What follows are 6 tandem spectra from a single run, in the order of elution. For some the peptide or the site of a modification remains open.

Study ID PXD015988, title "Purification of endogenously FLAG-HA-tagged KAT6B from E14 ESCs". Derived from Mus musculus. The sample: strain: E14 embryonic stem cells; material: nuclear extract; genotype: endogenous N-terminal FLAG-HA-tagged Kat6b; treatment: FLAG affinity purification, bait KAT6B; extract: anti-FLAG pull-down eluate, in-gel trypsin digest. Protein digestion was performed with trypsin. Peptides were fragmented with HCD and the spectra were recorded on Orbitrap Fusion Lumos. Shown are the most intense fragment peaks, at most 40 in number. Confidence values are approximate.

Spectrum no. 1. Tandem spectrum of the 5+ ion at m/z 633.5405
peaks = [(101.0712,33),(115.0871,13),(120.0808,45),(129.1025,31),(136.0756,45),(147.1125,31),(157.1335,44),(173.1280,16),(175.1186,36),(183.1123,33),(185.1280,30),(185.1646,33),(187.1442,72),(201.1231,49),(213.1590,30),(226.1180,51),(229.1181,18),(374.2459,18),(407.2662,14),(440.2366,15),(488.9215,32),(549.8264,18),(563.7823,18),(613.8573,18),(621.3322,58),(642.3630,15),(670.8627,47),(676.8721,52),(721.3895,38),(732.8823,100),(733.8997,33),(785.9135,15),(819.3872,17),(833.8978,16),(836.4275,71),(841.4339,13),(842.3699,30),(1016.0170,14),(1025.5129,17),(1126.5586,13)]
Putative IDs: {"AIASLHHLAALQGSLSQPQITGQGTLEHQR picked at isotope +1": 0.90}
Order not fixed by the main ion series: A1-I2, A3-L11, S14-Q17, P18-I20, G22-E27, H28-Q29
Fragment ions: 101.0712 Q immonium, 157.1335 a2+, 175.1186 y1+, 185.1280 b2+, 440.2366 y3+, 488.9215 y13+++, 549.8264 b11++, 563.7823 y10++, 613.8573 b12++, 642.3630 b13++, 676.8721 b14-H2O++, 732.8823 y13++, 1025.5129 y9+, 1126.5586 y10+

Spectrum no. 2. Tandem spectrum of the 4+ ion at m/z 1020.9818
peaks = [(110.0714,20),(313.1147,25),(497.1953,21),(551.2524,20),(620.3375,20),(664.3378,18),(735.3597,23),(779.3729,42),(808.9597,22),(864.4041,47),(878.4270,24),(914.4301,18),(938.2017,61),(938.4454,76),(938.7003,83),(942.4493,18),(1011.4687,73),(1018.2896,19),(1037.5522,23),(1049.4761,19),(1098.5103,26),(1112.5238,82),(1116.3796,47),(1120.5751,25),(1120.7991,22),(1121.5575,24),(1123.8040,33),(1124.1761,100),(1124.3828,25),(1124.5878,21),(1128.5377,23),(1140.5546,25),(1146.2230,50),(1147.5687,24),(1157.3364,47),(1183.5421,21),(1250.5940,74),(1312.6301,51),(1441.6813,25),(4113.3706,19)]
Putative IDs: {"ESNPSQGPSWLEENSRDQELAAVLESLTFEDTSEKR picked at isotope +2": 0.80, "ESNPSQGPSWLEEN[Deamidated]SRDQELAAVLESLTFEDTSEKR picked at isotope +1": 0.05}
Fragment ions under the best match: 313.1147 b3-H2O+, 497.1953 b5-H2O+, 620.3375 y5+, 735.3597 y6+, 864.4041 y7+, 1011.4687 y8+, 1112.5238 y9+, 1146.2230 y30+++, 1183.5421 b11+, 1312.6301 y11+, 1441.6813 y12+

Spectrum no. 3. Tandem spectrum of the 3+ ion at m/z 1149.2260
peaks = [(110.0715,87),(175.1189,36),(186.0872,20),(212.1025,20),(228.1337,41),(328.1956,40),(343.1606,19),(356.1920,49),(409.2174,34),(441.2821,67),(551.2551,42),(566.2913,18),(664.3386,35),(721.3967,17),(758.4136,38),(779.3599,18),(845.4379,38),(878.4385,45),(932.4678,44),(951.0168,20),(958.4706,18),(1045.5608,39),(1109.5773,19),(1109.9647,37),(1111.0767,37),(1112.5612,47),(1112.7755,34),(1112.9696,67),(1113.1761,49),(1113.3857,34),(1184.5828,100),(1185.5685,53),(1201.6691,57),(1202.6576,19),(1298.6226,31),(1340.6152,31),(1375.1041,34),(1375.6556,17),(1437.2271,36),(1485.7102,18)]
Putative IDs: {"AGGLGINLATADTVIIYDSDWN[Deamidated]PHNDIQAFSR": 0.20, "AGGLGIN[Deamidated]LATADTVIIYDSDWNPHNDIQAFSR": 0.15, "AGGLGINLATADTVIIYDSDWNPHN[Deamidated]DIQAFSR": 0.10, "AGGLGINLATADTVIIYDSDWNPHNDIQAFSR picked at isotope +1": 0.10}
Fragment ions under the best match: 110.0715 H immonium, 175.1189 y1+, 186.0872 b3+, 228.1337 GGL internal, 328.1956 a5+, 343.1606 NDI internal, 356.1920 b5+, 409.2174 y3+, 566.2913 b7-NH3+, 721.3967 y6+, 932.4678 y8-H2O+, 1184.5828 y10+, 1375.6556 y24++, 1485.7102 y12+

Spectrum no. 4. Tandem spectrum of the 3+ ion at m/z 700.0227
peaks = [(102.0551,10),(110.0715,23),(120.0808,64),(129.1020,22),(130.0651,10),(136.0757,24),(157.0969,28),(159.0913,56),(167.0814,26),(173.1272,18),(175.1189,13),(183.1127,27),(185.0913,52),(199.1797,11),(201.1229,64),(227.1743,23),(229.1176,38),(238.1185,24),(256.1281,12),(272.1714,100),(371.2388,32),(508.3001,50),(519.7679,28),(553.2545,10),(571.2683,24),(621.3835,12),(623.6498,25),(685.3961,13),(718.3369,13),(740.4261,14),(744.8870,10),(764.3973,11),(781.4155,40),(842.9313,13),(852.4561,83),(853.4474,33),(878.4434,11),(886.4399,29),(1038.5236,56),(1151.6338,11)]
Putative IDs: {"LDPSASLDFLWAC[Carbamidomethyl]IHVPR picked at isotope +1": 0.99}
Order not fixed by the main ion series: L1-D2, A5-S6, L7-F9
Fragment ions: 110.0715 H immonium, 120.0808 F immonium, 157.0969 PS-CO internal, 159.0913 W immonium, 167.0814 PS-H2O internal, 175.1189 y1+, 185.0913 PS internal, 201.1229 a2+, 229.1176 b2+, 238.1185 PSA-H2O internal, 256.1281 PSA internal, 272.1714 y2+, 371.2388 y3+, 508.3001 y4+, 519.7679 y8++, 553.2545 b6-H2O+, 571.2683 b6+, 621.3835 y5+, 623.6498 y16+++, 764.3973 y6-NH3+, 781.4155 y6+, 842.9313 y14++, 852.4561 y7+, 886.4399 y15++, 1038.5236 y8+, 1151.6338 y9+

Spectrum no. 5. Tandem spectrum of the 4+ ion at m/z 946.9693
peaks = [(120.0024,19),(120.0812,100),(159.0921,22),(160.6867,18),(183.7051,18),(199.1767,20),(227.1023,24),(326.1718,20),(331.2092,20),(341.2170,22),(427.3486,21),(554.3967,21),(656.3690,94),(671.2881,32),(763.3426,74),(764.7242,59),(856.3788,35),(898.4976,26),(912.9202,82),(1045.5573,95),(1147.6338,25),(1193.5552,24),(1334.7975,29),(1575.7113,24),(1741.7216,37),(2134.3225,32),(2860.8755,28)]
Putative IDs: {"TDDDRWGHVVC[Carbamidomethyl]ALWIPEVGFANTVFIEPIDGVR picked at isotope +1": 0.85}
Order not fixed by the main ion series: T1-C11, A12-L13, P16-V24, I26-E27, P28-D30, G31-R33
Fragment ions: 120.0812 F immonium, 159.0921 W immonium, 227.1023 PE internal, 326.1718 PEV internal, 331.2092 y3+, 656.3690 y6+, 671.2881 b11++, 763.3426 b13++, 856.3788 b14++, 898.4976 y8+, 912.9202 b15++, 1045.5573 y9+

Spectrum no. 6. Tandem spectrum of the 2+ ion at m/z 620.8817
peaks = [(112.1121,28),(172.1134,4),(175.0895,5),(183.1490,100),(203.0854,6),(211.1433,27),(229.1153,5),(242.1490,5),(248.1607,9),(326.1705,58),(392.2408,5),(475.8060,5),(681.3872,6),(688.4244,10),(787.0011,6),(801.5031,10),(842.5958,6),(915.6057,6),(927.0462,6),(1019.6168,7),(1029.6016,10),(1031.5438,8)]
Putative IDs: {"IPALKEGLRSR picked at isotope +1": 0.40}
Fragment ions: 183.1490 a2+, 211.1433 b2+, 1029.6016 y9+